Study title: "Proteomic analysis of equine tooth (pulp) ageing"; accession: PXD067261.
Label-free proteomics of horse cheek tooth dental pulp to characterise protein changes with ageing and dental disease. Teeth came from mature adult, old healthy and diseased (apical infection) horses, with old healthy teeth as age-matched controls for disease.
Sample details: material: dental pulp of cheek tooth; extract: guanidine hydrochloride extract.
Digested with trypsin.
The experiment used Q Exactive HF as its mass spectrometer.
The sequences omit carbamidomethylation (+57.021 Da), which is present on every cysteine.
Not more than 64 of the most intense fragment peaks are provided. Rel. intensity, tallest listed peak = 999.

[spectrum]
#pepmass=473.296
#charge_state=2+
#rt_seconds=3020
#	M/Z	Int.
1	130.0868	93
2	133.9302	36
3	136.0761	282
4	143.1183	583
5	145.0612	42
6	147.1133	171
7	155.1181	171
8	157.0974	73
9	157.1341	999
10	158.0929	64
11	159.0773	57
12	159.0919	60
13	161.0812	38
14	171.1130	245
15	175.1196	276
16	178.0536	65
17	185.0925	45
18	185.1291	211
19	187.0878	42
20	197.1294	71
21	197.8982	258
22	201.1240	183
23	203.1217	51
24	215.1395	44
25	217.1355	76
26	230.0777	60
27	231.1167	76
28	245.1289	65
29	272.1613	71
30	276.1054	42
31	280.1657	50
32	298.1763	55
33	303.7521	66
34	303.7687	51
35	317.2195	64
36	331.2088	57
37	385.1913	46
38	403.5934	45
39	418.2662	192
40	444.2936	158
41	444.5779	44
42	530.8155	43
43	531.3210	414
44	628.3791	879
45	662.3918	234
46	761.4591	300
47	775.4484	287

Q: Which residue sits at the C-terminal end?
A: Lysine, written K.

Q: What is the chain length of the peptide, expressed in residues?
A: Its length is 9 residues.

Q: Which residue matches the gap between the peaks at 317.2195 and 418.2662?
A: The gap equals 101.0467 and corresponds to threonine (T), which has a residue mass of 101.0477.

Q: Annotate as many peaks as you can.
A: y(1) +K = 147.1133 | y(3) +GL = 317.2195 | y(4) +T = 418.2662 | y(6) +ML = 662.3918 | y(7) +V = 761.4591 | b(2) +AI = 185.1291 | y(1)-NH3 = 130.0868 | y(4)-NH3^2+ = 201.1240 | a(2) = 157.1341 | int. LTG = 272.1613

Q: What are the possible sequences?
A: AIVMLTGLK
How sure: high

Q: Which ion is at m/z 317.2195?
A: The ion y(3) accounts for m/z 317.2195: the last 3 residues (GLK), charge 1+.

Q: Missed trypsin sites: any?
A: No.

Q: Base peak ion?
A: At m/z 157.1341: a(2), corresponding to the first 2 residues (AI), charge 1+, minus CO.

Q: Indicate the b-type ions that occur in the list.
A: b2.